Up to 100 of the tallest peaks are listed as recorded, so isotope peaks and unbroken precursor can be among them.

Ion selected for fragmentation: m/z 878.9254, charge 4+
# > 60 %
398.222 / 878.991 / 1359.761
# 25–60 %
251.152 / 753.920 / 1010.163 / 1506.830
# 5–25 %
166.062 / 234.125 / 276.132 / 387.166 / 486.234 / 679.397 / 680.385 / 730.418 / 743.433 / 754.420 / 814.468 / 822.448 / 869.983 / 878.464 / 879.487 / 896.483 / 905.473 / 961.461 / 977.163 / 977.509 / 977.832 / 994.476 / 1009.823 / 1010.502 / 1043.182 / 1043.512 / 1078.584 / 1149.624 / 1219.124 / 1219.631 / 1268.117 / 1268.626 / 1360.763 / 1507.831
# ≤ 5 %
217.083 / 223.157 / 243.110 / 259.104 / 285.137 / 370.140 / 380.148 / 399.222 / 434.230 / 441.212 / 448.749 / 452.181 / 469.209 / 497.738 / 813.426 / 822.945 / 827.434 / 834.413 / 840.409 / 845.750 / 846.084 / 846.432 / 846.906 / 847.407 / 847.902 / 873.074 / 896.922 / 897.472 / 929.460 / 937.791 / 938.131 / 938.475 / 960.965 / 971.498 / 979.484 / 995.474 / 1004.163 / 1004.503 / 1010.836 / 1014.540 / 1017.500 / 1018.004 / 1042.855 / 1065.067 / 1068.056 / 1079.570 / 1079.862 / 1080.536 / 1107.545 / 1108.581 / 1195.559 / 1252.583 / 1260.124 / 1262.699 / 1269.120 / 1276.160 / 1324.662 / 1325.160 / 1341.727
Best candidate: SGNQVSEYISNTFLDKQHEVEIPS[Phospho]PTQKEK (good)
Formula: C149H235N40O56P | Monoisotopic mass: 3511.6508 Da | Mass error: +6.2 ppm | Matched intensity: 26% | Bond coverage: 11 of 29 | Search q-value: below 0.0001 | Taxon: Mus musculus | Measured neutral mass: 3511.672 Da | Residues whose order the peaks leave open: S1-N3, S6-E7, S10-D15, K16-E21, P23-S24, P25-K28, E29-K30
Assigned peaks: b3 = 259.104, b4-17 = 370.140, SEY internal = 380.148, b4 = 387.166, y8-98^2 = 448.749, b5-17 = 469.209, b5 = 486.234, y8^2 = 497.738, y6 = 730.418, b22^3 = 840.409, y21^3 = 845.750, y21^3 iso1 = 846.084, y8-98 = 896.483, y15^2 = 929.460, y23^3 = 937.791, y23^3 iso1 = 938.131, y8 = 994.476, y8 iso1 = 995.474, y25^3 = 1009.823, y25^3 iso1 = 1010.163, y25^3 iso2 = 1010.502, y25^3 iso3 = 1010.836, y26^3 = 1042.855, y26^3 iso1 = 1043.182, y26^3 iso2 = 1043.512, y18-98^2 = 1068.056, b28^3 = 1079.862, y9 = 1107.545, y21-98^2 = 1219.124, y21-98^2 iso1 = 1219.631, y21^2 = 1268.117, y21^2 iso1 = 1268.626, y21^2 iso2 = 1269.120, y22^2 = 1324.662, y22^2 iso1 = 1325.160
Further peaks fit a co-eluting peptide: IHFPLATYAPVISAEK (2+), giving b2 = 251.152, b3 = 398.222, y4 = 434.230, b6 = 679.397, y7 = 743.433, y8 = 814.468, y10 = 1078.584, y11 = 1149.624, y13 = 1359.761, y14 = 1506.830

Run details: The sample is from Mus musculus. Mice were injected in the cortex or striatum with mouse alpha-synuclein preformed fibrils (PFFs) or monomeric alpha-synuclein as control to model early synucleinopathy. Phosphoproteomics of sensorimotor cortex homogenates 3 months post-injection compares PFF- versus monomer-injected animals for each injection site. The sample: strain: C57; material: sensorimotor cortex homogenate; treatment: alpha-synuclein preformed fibrils; time: 3 months post-injection; extract: phosphopeptide enrichment (PolyMAC). enzyme=trypsin. The fragmentation method was HCD, and the measurements were made on Orbitrap Fusion Lumos.